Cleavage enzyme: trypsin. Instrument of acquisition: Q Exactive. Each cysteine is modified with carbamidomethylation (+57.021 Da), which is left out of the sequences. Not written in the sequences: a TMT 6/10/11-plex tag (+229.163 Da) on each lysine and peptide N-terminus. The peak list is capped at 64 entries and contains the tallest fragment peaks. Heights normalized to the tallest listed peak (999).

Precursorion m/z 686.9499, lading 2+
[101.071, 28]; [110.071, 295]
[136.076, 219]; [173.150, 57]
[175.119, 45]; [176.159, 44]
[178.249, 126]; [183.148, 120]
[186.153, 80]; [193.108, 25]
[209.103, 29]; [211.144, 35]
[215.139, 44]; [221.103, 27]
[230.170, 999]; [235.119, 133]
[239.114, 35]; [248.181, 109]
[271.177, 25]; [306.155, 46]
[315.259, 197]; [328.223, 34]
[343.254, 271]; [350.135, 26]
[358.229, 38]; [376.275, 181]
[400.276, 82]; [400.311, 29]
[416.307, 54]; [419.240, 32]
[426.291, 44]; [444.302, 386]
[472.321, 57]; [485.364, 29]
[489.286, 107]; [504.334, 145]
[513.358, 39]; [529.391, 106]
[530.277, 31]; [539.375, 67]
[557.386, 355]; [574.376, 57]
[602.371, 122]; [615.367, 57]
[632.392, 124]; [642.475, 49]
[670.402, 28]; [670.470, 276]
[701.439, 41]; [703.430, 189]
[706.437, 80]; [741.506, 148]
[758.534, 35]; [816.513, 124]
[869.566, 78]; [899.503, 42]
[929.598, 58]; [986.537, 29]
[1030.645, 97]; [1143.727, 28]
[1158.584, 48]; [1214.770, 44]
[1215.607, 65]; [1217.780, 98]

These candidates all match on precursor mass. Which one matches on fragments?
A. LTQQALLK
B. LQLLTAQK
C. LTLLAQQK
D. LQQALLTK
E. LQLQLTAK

C; LTLLAQQK.

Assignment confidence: 99%
Interpreted peaks:
mz,ion
230.170,whole tag
444.302,b2+
557.386,b3+
670.470,b4+
343.254,b1+
315.259,a1+
703.430,y4+
376.275,y1+
741.506,b5+
504.334,y2+
632.392,y3+
816.513,y5+
529.391,a3+
1030.645,y7+
869.566,b6+
539.375,b3-H2O+
929.598,y6+
615.367,y3-NH3+
416.307,a2+
642.475,a4+
215.139,internal-TL
426.291,b2-H2O+
328.223,internal-TLL
101.071,imm Q